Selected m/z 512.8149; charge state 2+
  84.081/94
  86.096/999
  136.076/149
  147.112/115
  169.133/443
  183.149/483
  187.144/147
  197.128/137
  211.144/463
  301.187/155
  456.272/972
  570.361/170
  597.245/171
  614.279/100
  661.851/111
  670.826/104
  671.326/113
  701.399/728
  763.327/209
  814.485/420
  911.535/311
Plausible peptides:
- IPLMAVVGPK (0.99)
Formula: C48H85N11O11S
Bonds covered: 6 of 9
Order not fixed by the main ion series: A5-V7, G8-P9
Identified fragments:
  84.081/94 immonium K-NH3
  86.096/999 immonium L/I
  136.076/149 ?
  147.112/115 y1
  169.133/443 ?
  183.149/483 a2
  187.144/147 ?
  197.128/137 ?
  211.144/463 b2
  301.187/155 y3
  456.272/972 y9^2
  570.361/170 y6
  597.245/171 ?
  614.279/100 ?
  661.851/111 ?
  670.826/104 ?
  671.326/113 ?
  701.399/728 y7
  763.327/209 ?
  814.485/420 y8
  911.535/311 y9

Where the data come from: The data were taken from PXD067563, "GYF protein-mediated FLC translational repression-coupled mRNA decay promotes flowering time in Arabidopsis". Source species: Arabidopsis thaliana. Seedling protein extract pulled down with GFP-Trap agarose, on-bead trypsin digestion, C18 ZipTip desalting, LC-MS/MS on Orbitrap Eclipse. Recorded for this sample: material: seedlings; time: 1 week old; genotype: gyf-1 complemented with pGYF1-GYF1-GFP; treatment: GFP-Trap pull-down; extract: GFP-Trap immunoprecipitate, on-bead digest. Protein cleavage by trypsin. Note that the data were acquired on Orbitrap Eclipse with HCD fragmentation.